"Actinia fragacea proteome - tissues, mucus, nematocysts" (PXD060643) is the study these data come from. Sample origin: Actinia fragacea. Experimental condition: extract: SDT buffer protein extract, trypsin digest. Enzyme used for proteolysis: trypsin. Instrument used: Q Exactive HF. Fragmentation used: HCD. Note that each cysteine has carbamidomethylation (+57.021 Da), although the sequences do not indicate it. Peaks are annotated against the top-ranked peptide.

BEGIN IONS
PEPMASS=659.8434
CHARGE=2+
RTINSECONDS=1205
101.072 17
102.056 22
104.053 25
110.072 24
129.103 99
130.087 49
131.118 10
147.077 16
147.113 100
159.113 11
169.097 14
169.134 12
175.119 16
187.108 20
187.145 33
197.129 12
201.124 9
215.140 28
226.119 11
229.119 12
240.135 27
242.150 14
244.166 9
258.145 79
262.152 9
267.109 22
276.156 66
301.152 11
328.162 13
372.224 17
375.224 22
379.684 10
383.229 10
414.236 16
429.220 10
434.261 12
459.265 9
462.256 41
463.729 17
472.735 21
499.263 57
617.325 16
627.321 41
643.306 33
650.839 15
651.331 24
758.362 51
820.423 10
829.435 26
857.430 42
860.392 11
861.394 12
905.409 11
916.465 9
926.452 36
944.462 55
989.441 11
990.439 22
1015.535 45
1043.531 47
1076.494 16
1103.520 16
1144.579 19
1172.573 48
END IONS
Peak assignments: 147.113 -> y1; 276.156 -> y2; 375.224 -> y3; 462.256 -> y4; 820.423 -> y7; 499.263 -> b4; 627.321 -> b5; 758.362 -> b6; 379.684 -> b6^2; 857.430 -> b7; 429.220 -> b7^2; 944.462 -> b8; 472.735 -> b8^2; 1043.531 -> b9; 1172.573 -> b10; 129.103 -> y1-H2O; 130.087 -> y1-NH3; 258.145 -> y2-H2O; 926.452 -> b8-H2O; 463.729 -> b8-H2O^2; 829.435 -> a7; 916.465 -> a8; 1015.535 -> a9; 1144.579 -> a10; 650.839 -> prec-H2O^2; 651.331 -> prec-NH3^2; 159.113 -> internal VS-CO; 169.097 -> internal VS-H2O; 187.108 -> internal VS; 201.124 -> internal VE-CO; 229.119 -> internal VE; 101.072 -> imm(Q); 102.056 -> imm(E); 104.053 -> imm(M)
Peptide matches:
- RLNDQMVSVEK [99%]
Bonds covered: 7 of 10
Source protein: glutamate carboxypeptidase II (LOC116287417, A0A6P8HBS9)
Neutral mass: 1317.672 Da